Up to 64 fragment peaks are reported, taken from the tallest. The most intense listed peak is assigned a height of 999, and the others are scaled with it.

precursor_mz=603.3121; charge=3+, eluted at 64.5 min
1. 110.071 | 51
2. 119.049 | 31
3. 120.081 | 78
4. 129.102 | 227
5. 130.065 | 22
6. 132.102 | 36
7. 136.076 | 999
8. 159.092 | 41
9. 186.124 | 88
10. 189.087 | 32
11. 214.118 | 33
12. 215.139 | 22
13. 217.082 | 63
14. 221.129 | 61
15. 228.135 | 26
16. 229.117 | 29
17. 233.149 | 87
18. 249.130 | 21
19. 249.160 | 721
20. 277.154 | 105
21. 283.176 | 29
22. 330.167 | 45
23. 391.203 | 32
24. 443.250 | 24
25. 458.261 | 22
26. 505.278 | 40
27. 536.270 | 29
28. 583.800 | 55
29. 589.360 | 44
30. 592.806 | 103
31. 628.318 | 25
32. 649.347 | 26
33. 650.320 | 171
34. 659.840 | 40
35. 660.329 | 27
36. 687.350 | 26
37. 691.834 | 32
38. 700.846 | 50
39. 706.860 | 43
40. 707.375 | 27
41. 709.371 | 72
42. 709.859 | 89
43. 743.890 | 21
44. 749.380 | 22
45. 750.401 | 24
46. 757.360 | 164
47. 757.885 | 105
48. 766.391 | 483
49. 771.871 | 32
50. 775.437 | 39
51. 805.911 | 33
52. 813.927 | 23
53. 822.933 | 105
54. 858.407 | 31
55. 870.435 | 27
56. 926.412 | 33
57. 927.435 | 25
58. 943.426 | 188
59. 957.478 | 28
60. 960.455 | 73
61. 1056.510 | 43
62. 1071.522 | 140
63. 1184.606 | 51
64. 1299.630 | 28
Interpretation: YINVEREEWKLDTL [99%]
Modified residues: none
Bond coverage: 8 of 13
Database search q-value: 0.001
Fragment matches:
ion	m/z
y1	132.102
Imm-Y	136.076
Imm-W	159.092
NV-CO internal	186.124
DT-CO internal	189.087
NV internal	214.118
y2-H2O	215.139
DT internal	217.082
IN internal	228.135
VE internal	229.117
y2	233.149
a2	249.160
b2	277.154
y3-H2O	330.167
y4-H2O	443.250
KLDT internal	458.261
y5	589.360
y10++	659.840
y11++	709.371
y12-NH3++	757.885
y12++	766.391
y6	775.437
y13-H2O++	813.927
y13++	822.933

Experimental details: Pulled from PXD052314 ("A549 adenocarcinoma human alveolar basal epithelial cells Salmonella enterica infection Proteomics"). Species in the dataset: Escherichia coli and Homo sapiens. Sample conditions: strain: A549; material: cells. Digestion: none; peptides measured without protease treatment. Measured on Orbitrap Exploris 480 (HCD).